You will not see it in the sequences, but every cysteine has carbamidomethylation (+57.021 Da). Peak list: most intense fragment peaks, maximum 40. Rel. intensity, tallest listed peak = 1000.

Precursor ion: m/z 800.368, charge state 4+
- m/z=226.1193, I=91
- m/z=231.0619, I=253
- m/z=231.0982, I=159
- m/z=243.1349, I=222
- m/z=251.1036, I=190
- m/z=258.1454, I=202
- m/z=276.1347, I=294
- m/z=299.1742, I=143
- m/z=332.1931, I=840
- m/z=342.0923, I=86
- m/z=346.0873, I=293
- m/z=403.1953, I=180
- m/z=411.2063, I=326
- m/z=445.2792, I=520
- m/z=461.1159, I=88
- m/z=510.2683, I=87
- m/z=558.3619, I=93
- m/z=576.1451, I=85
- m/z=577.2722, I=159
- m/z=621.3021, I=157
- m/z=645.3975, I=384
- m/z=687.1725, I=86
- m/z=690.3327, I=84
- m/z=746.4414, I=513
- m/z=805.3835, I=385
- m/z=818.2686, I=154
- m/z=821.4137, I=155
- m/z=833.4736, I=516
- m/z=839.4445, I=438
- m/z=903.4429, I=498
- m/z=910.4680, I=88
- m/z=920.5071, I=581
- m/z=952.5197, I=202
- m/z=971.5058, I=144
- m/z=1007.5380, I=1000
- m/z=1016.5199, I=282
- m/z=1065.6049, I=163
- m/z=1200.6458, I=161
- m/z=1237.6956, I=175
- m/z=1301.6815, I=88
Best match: FAGYVTSIAATELEDDDDDYSSSTSLLGQK (confidence 90%)
Modified residues: none | Theoretical neutral mass: 3197.4412 Da | Source protein: Splicing factor 3B subunit 1 (SF3B1, O75533) | Residues: 51-80 | Taxon: Homo sapiens | Order taken from the database: F1-G3, Y4-A9, A10-Y20, G28-K30
Marked peaks: 231.06 -> internal DD; 231.10 -> internal TE; 243.13 -> internal EL; 251.10 -> internal YS; 258.15 -> y2-NH3; 276.13 -> b3; 299.17 -> internal LGQ; 332.19 -> y3; 346.09 -> internal DDD; 445.28 -> y4; 461.12 -> internal DDDD; 558.36 -> y5; 621.30 -> b6-H2O; 645.40 -> y6; 746.44 -> y7; 821.41 -> b8-H2O; 833.47 -> y8; 910.47 -> b9; 920.51 -> y9; 1007.54 -> y10

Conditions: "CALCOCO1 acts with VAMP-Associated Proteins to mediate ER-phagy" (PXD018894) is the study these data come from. The biological material was derived from Homo sapiens. The study asks which proteins interact with the autophagy receptor CALCOCO1 and how it mediates ER-phagy. EGFP-CALCOCO1 was immunoprecipitated from stably expressing HEK293 cells and bound proteins were identified by mass spectrometry, filtered against a GFP control pull-down. Experimental condition: strain: Flp-In T-REx HEK293; material: cell lysate; genotype: stable expression of EGFP-CALCOCO1; treatment: bait: EGFP-CALCOCO1; extract: GFP immunoprecipitate. Proteins were subjected to digestion with trypsin. Setup: Q Exactive, HCD.